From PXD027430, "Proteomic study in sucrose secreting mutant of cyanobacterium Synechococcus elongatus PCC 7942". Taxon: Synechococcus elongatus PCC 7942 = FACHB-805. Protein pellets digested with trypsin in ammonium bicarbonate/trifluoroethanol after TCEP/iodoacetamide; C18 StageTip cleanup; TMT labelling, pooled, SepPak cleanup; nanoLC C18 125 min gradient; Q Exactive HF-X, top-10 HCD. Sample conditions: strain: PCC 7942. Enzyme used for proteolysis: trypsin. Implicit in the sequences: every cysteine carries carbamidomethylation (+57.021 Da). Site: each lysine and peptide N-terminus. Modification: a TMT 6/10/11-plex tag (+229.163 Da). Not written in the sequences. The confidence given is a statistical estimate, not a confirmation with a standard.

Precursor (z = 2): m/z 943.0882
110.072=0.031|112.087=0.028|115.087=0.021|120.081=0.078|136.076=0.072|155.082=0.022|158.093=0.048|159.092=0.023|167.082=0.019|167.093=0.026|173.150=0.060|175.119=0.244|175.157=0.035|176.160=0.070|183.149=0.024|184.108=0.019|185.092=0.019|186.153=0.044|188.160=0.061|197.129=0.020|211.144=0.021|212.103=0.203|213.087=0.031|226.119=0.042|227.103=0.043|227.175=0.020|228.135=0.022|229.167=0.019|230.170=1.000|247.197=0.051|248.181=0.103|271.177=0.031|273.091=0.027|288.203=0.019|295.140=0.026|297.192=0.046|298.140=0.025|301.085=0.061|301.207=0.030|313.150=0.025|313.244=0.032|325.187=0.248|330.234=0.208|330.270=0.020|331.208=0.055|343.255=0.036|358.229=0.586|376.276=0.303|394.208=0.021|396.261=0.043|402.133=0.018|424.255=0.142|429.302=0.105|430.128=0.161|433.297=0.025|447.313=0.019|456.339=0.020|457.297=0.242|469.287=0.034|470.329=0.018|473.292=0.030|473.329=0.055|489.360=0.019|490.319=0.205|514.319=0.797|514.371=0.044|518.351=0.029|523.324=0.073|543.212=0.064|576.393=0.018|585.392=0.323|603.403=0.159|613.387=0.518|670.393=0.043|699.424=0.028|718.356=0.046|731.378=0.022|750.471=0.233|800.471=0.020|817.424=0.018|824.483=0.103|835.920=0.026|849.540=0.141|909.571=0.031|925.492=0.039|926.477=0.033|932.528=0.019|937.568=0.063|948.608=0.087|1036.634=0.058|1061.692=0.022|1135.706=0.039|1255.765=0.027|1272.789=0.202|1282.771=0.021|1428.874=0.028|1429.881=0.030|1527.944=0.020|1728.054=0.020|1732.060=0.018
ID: QVGVPNIVVFLNK, probability 0.99
Modifications: only the fixed ones
Chemical formula: C83[13C]8H151N19[15N]2O21
Precursor error: +0.8 ppm
Intensity explained: 72%
Bond coverage: 11 of 12
From protein: Elongation factor Tu (tuf, P33171)
Position in protein: 125-137
Taxon: Synechococcus elongatus
Explained peaks: {"Imm-F": 120.08, "internal-PN-CO": 184.11, "internal-VP": 197.13, "internal-PN": 212.10, "internal-NI": 228.14, "tag ion": 230.17, "internal-PNI": 325.19, "a_1+": 330.23, "b_1+": 358.23, "y_1+": 376.28, "internal-VPNI": 424.26, "a_2+": 429.30, "b_2+": 457.30, "y_2-NH3+": 473.29, "y_2+": 490.32, "b_3+": 514.32, "internal-PNIVV": 523.32, "y_3-H2O+": 585.39, "y_3+": 603.40, "b_4+": 613.39, "internal-PNIVVF": 670.39, "y_4+": 750.47, "b_6+": 824.48, "y_5+": 849.54, "a_7+": 909.57, "b_7+": 937.57, "y_6+": 948.61, "b_8+": 1036.63, "y_7+": 1061.69, "b_9+": 1135.71, "y_9-NH3+": 1255.77, "y_9+": 1272.79, "b_10+": 1282.77, "y_11+": 1428.87, "y_11+ M+1": 1429.88, "y_12+": 1527.94}